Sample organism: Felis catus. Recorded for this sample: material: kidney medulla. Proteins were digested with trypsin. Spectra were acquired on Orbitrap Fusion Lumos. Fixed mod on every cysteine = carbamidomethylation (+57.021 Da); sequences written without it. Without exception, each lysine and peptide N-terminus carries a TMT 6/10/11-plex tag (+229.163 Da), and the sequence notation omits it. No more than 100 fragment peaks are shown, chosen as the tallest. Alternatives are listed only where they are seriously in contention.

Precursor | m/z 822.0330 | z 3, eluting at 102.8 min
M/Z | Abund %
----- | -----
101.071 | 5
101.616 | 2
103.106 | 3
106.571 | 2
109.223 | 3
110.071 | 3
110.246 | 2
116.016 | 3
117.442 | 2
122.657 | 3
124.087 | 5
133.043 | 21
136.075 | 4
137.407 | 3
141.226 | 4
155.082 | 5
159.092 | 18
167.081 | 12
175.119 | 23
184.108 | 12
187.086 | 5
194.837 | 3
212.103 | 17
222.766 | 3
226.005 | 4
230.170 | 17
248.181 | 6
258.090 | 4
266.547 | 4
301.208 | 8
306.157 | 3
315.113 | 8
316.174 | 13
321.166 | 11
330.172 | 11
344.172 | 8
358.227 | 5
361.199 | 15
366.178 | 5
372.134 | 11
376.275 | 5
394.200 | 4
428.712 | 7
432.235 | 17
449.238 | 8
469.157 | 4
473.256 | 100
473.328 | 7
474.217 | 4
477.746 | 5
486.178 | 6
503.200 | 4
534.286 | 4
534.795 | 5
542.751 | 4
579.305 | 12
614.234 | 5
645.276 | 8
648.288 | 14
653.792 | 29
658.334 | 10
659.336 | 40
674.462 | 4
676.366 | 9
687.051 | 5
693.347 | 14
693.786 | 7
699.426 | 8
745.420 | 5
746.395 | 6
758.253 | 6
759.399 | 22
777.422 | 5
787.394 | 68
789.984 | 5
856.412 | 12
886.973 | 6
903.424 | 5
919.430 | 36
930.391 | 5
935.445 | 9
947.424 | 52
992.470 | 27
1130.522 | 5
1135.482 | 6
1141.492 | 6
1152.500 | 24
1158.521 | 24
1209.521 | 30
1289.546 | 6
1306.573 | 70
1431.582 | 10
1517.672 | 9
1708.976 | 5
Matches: {"AGDWQCPNPGCGNQNFAWR": "almost certain, 99%"}
Modifications: only the fixed ones; Precursor error: -1.1 ppm; Explained intensity: 73%; Backbone bonds with an ion: 16 of 18; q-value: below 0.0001; Observed mass: 2463.077 Da; Stretches of unproven order: P7-N8, N13-Q14
Peak labels:
b3+	473.256
y11+	1306.573
b5+	787.394
b6+	947.424
b4+	659.336
a6+	919.430
y10+	1209.521
y11++	653.792
y8+	992.470
b8+	1158.521
y9+	1152.500
y1+	175.119
a5+	759.399
immonium C(cam)	133.043
immonium W	159.092
internal-PN	212.103
intact tag	230.170
y3+	432.235
y2+	361.199
y5+	693.347
internal-PN-CO	184.108
y4+	579.305
internal-CPN	372.134
y13+	1517.672
y7+	935.445
b1+	301.208
y11-NH3++	645.276
y2-NH3+	344.172
internal-PGC	315.113
b8-NH3+	1141.492
y9-NH3+	1135.482
y11-NH3+	1289.546
internal-PGCGN	486.178
a8+	1130.522
internal-PG	155.082
internal-PNPG	366.178
immonium Q	101.071
b2+	358.227
b6-NH3+	930.391
internal-PGCGNQ	614.234
internal-CP	258.090